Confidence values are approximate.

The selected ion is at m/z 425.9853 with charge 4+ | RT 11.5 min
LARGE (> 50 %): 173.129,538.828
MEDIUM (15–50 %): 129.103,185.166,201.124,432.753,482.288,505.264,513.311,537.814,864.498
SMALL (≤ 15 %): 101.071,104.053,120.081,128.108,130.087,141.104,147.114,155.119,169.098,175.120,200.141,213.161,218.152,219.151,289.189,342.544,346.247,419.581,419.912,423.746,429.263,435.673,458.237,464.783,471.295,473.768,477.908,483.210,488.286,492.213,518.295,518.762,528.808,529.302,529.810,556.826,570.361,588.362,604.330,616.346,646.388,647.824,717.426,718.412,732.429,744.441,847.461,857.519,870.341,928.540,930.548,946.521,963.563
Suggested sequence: NKNTMSPALKQEIAR, probability 90%
Mods: none | Molecular formula: C71H125N23O23S | Error: +4.8 ppm | Intensity explained: 14% | Backbone bonds with an ion: 9 of 14 | Protein match: Small acid-soluble spore protein, alpha/beta-type, conserved site (DEACI_1747, A0A8S0W4Q3) | Protein positions: 5-19 | Measured neutral mass: 1699.912 Da
Marked peaks:
- imm Q, 101.071
- imm M, 104.053
- y1, 175.120
- y9+++, 342.544
- y7++, 429.263
- b4, 458.237
- y8++, 464.783
- y4, 488.286
- y9++, 513.311
- y10++, 556.826
- y5, 616.346
- y6, 744.441
- y7, 857.519
Likely co-fragmented peptide: TVLVFAKGDKAK, charge 3, m/z 426.26; its peaks: y1 147.114, b2 201.124, y2 218.152, y3 346.247, y5 518.295, y6 646.388, y7 717.426, y8 864.498, y9 963.563

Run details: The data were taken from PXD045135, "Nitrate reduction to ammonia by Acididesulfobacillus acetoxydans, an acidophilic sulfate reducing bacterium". Derived from Acididesulfobacillus acetoxydans. The sample: strain: DSM 29876; material: cells; medium: anoxic basal medium with glycerol and yeast extract; time: mid-exponential phase; treatment: sulfate as electron acceptor (20 mM sulfate). The enzyme used for digestion was trypsin. The measurements used Orbitrap Exploris 480 as the mass spectrometer and HCD for fragmentation.